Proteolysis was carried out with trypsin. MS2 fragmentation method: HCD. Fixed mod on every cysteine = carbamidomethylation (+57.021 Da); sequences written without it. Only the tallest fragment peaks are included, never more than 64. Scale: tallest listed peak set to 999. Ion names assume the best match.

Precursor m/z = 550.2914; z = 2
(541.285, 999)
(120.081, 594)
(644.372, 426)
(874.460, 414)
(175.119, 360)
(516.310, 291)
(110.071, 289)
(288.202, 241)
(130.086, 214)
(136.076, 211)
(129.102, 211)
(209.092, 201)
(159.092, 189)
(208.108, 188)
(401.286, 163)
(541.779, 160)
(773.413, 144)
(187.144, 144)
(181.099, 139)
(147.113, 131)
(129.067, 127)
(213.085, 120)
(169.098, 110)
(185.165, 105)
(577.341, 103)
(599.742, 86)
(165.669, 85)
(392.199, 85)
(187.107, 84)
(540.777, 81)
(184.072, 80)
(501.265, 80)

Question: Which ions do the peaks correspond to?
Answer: 175.119 is y1, 288.202 is y2, 401.286 is y3, 516.310 is y4, 644.372 is y5, 773.413 is y6, 874.460 is y7, 208.108 is b2-H2O, 209.092 is b2-NH3, 541.285 is precursor-H2O++, 541.779 is precursor-NH3++

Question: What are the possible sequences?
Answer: QPTEQDILR, probability 99%